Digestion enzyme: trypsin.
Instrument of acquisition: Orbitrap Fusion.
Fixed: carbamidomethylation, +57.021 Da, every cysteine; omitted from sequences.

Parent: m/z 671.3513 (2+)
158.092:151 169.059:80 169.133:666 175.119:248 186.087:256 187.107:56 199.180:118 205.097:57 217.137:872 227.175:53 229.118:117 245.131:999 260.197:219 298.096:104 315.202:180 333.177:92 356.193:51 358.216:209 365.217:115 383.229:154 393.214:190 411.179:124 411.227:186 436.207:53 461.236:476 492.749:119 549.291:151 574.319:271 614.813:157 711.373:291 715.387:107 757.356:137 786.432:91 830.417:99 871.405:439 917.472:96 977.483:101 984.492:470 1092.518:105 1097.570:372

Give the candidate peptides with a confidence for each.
{"LMILCHLGAGEK": "99%"}

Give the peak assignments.
internal GAG: 186.087
internal IL-CO: 199.180
a2: 217.137
internal IL: 227.175
b2: 245.131
internal CH: 298.096
y3: 333.177
y7²⁺: 356.193
b3: 358.216
internal LCH: 411.179
y8²⁺: 436.207
y5: 461.236
y9²⁺: 492.749
y10²⁺: 549.291
y6: 574.319
y11²⁺: 614.813
y7: 711.373
y8: 871.405
y9: 984.492
y10: 1097.570